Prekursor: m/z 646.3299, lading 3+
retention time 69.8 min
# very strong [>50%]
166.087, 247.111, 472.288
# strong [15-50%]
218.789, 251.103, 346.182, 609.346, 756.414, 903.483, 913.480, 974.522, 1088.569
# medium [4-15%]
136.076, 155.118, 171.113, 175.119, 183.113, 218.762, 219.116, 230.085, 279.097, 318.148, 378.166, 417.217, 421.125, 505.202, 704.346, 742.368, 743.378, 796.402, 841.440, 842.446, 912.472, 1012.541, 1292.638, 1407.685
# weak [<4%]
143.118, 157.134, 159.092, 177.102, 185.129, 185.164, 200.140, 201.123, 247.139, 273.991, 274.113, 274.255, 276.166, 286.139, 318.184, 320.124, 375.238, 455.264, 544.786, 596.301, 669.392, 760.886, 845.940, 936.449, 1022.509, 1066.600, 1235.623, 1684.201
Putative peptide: VM(ox)VAIDGFNAFFHPVTR
How sure: 99%
Alternatives: nothing close
Molecular formula: C90H133N23O23S | Backbone bonds with an ion: 15 of 16 | Source protein: Small ribosomal subunit protein mS29 (mRpS29, Q9W253) | Protein positions: 254-270 | Species: Drosophila melanogaster | Residues whose order the peaks leave open: V1-M2
Peak labels:
- y1, 175.119
- y2, 276.166
- y3, 375.238
- y4, 472.288
- y5, 609.346
- y6, 756.414
- y7, 903.483
- y8, 974.522
- y9, 1088.569
- y9++, 544.786
- y10, 1235.623
- y11, 1292.638
- y12, 1407.685
- y12++, 704.346
- y13++, 760.886
- y14++, 796.402
- y15++, 845.940
- b2, 247.111
- b3, 346.182
- b4, 417.217
- y4-NH3, 455.264
- b2-CH4SO, 183.113
- a2, 219.116
- a3, 318.184
- int(VA-CO), 143.118
- int(AI-CO), 157.134
- int(VA), 171.113
- int(AI), 185.129
- int(VT), 201.123
- int(IDG), 286.139
- int(M(ox)VA), 318.148
- int(DGF), 320.124

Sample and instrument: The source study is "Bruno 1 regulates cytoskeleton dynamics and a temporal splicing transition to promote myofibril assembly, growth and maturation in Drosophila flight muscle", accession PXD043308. Derived from Drosophila melanogaster. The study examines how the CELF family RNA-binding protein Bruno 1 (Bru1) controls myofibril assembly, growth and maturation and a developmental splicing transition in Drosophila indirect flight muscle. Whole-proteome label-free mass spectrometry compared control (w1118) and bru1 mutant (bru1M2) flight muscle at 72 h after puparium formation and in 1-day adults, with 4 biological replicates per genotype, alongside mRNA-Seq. The proteins underwent trypsin digestion. MS2 spectra: HCD, acquired on Q Exactive HF.